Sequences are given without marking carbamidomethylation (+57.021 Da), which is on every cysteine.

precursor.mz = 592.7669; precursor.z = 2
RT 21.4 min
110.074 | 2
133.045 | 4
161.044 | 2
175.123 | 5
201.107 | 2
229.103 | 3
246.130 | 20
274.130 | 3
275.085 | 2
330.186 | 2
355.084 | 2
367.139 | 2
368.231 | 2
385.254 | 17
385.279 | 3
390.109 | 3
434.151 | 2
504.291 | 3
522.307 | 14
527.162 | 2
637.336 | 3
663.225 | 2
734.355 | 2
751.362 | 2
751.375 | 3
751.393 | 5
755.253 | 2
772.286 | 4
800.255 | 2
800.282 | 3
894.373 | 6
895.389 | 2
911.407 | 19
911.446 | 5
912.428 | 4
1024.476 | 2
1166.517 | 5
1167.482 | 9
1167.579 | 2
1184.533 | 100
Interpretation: CLCNDHPIR, probability 99%
Modified residues: only the fixed ones; Calculated mass: 1183.5226 Da; Precursor mass error: -2.9 ppm; Intensity explained: 75%; Protein match: Prolactin-inducible protein homolog (Pip, P02816)
Ions assigned: 385.254 y(3), 522.307 y(4), 637.336 y(5), 751.393 y(6), 911.407 y(7), 434.151 b(3), 663.225 b(5), 800.282 b(6), 368.231 y(3)-17, 734.355 y(6)-17, 894.373 y(7)-17, 133.045 a(1), 246.130 a(2), 772.286 a(6), 1184.533 parent, 390.109 internal-CND, 527.162 internal-CNDH

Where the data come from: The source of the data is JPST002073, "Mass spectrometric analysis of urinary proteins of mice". Taxonomy: Mus musculus. The sample: material: urine. Digestion was done with trypsin. Instrument | TripleTOF 5600.